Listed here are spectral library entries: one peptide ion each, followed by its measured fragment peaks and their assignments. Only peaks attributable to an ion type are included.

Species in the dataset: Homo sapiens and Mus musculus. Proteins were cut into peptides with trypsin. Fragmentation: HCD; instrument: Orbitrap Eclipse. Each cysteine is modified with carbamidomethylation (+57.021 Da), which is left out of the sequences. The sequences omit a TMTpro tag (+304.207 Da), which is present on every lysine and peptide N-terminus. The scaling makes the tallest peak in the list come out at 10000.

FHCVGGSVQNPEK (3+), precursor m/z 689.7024
peak(295.175, 2979) <b2(2+)>
peak(305.214, 2625) <cleaved tag>
peak(339.211, 1674) <y3(2+)>
peak(375.190, 9751) <b3(2+)>
peak(424.288, 1385) <a1>
peak(424.724, 2137) <b4(2+)>
peak(451.320, 6816) <y1>
peak(452.283, 6123) <b1>
peak(453.235, 3000) <b5(2+)>
peak(481.746, 2334) <b6(2+)>
peak(516.256, 6328) <b7-H2O(2+)>
peak(525.261, 1932) <b7(2+)>
peak(561.347, 2079) <a2>
peak(580.363, 3303) <y2>
peak(589.342, 7822) <b2>
peak(677.415, 10000) <y3>
peak(721.377, 1567) <a3>
peak(749.372, 2700) <b3>
peak(791.458, 1538) <y4>
peak(848.440, 1140) <b4>
peak(1031.505, 925) <b7-H2O>
Assignment confidence: near certain

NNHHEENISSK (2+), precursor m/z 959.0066
peak(239.113, 1721) <internal HE-CO>
peak(267.109, 3791) <internal HE>
peak(275.125, 2760) <internal HH>
peak(305.214, 3976) <cleaved tag>
peak(391.262, 2712) <a1>
peak(419.258, 6089) <b1>
peak(451.320, 3701) <y1>
peak(505.305, 2606) <a2>
peak(510.194, 2896) <internal HEEN>
peak(533.300, 9461) <b2>
peak(538.351, 2340) <y2>
peak(625.384, 4927) <y3>
peak(642.364, 8537) <a3>
peak(653.333, 1380) <b3-NH3>
peak(670.359, 10000) <b3>
peak(779.423, 4342) <a4>
peak(790.396, 1482) <b4-NH3>
peak(807.417, 4996) <b4>
peak(936.461, 2456) <b5>
peak(1110.595, 1552) <y7>
peak(1162.520, 1708) <b7-NH3>
peak(1163.519, 2036) <b7-NH3 iso1>
peak(1179.542, 2025) <b7>
peak(1180.545, 2469) <b7 iso1>
Assignment confidence: near certain

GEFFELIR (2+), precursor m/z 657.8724
peak(120.081, 3421) <immonium F>
peak(158.092, 1407) <y1-NH3>
peak(175.119, 10000) <y1>
peak(267.149, 837) <internal FF-CO>
peak(271.177, 1760) <y2-NH3>
peak(277.118, 2094) <internal EF>
peak(288.203, 1305) <y2>
peak(295.144, 1141) <internal FF>
peak(305.215, 875) <cleaved tag>
peak(390.203, 1288) <internal FEL>
peak(401.287, 5102) <y3>
peak(424.187, 1857) <internal EFF>
peak(491.279, 2518) <b2>
peak(530.330, 952) <y4>
peak(610.353, 1025) <a3>
peak(638.347, 5465) <b3>
peak(677.398, 1120) <y5>
peak(757.421, 1095) <a4>
peak(785.415, 3846) <b4>
peak(824.467, 4630) <y6>
peak(886.463, 1135) <a5>
peak(914.457, 8063) <b5>
peak(1027.541, 1949) <b6>
Assignment confidence: near certain